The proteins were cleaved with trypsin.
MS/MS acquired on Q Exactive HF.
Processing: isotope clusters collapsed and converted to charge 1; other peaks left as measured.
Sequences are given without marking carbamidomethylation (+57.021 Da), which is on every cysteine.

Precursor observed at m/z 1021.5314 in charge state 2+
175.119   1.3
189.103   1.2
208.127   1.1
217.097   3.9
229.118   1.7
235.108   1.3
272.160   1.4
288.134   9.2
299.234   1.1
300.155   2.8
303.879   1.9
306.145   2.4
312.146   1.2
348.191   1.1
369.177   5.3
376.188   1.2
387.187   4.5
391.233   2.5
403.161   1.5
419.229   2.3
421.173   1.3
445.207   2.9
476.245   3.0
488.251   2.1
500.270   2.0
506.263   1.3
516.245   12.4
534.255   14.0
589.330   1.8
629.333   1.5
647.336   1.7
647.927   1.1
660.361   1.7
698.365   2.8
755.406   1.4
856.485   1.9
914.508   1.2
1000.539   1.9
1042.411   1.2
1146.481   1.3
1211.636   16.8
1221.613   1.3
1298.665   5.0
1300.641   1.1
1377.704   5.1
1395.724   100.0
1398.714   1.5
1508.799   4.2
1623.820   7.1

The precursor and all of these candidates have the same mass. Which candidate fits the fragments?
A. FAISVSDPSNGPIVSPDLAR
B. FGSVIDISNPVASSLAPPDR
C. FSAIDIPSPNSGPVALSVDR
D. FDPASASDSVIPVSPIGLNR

Choose C, FSAIDIPSPNSGPVALSVDR. Matched b and y ions: 3 for A, 2 for B, 17 for C and 1 for D.

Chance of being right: 0.99
Marked peaks:
m/z 175.119: y1
m/z 476.245: y4
m/z 589.330: y5
m/z 660.361: y6
m/z 856.485: y8
m/z 1000.539: y10
m/z 1211.636: y12
m/z 1298.665: y13
m/z 1395.724: y14
m/z 698.365: y14 2+
m/z 1508.799: y15
m/z 1623.820: y16
m/z 235.108: b2
m/z 306.145: b3
m/z 419.229: b4
m/z 534.255: b5
m/z 647.336: b6
m/z 1377.704: y14-H2O
m/z 217.097: b2-H2O
m/z 288.134: b3-H2O
m/z 516.245: b5-H2O
m/z 629.333: b6-H2O
m/z 391.233: a4
m/z 506.263: a5
m/z 229.118: internal ID
m/z 272.160: internal SAI
m/z 300.155: internal AID
m/z 387.187: internal SAID